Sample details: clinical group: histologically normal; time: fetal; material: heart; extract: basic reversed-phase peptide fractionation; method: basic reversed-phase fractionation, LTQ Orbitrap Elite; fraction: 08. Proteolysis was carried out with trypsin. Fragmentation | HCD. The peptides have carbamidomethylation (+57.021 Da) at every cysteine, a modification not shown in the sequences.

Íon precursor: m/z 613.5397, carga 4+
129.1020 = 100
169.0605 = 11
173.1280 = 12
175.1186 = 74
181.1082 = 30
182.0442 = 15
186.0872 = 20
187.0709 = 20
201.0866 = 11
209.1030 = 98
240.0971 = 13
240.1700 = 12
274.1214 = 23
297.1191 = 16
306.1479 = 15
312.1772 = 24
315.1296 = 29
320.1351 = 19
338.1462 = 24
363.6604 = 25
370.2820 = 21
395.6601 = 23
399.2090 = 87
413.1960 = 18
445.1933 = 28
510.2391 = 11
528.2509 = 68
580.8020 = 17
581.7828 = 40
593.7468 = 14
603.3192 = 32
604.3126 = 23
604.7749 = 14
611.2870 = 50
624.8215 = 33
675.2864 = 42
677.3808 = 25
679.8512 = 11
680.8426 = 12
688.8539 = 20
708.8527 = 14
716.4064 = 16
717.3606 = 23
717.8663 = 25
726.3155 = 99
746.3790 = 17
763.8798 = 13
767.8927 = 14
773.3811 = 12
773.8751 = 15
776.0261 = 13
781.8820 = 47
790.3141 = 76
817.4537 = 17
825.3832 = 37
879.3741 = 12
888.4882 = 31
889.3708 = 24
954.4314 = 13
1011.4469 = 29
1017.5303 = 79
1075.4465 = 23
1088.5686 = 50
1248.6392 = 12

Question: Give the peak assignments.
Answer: 175.1186 is y1; 312.1772 is y2; 399.2090 is y3; 528.2509 is y4; 675.2864 is y5; 338.1462 is y5²⁺; 790.3141 is y6; 395.6601 is y6²⁺; 445.1933 is y7²⁺; 1075.4465 is y9; 129.1020 is b2²⁺; 370.2820 is b3; 677.3808 is b5; 1248.6392 is b10; 624.8215 is b10²⁺; 688.8539 is b11²⁺; 717.3606 is b12²⁺; 781.8820 is b13²⁺; 510.2391 is y4-H2O; 611.2870 is y5-CH4SO; 306.1479 is y5-CH4SO²⁺; 726.3155 is y6-CH4SO; 363.6604 is y6-CH4SO²⁺; 825.3832 is y7-CH4SO; 413.1960 is y7-CH4SO²⁺; 954.4314 is y8-CH4SO; 1011.4469 is y9-CH4SO; 593.7468 is y10-NH3²⁺; 879.3741 is y15-NH3²⁺; 240.1700 is b2-NH3; 679.8512 is b11-H2O²⁺; 708.8527 is b12-NH3²⁺; 169.0605 is internal GE-H2O; 186.0872 is internal NA; 187.0709 is internal GE; 201.0866 is internal AE; 274.1214 is internal LC; 297.1191 is internal ENA-H2O; 315.1296 is internal ENA; 717.8663 is b12²⁺ iso1

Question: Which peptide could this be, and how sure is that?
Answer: KKLCFKENAEQGEVDM[Oxidation]ESHR
Match confidence: firm

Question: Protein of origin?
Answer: CD99 antigen (CD99, P14209), residues 151 to 170.

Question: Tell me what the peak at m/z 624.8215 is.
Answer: That's b10²⁺ at m/z 624.8215, in other words the first 10 residues (KKLCFKENAE), charge 2+.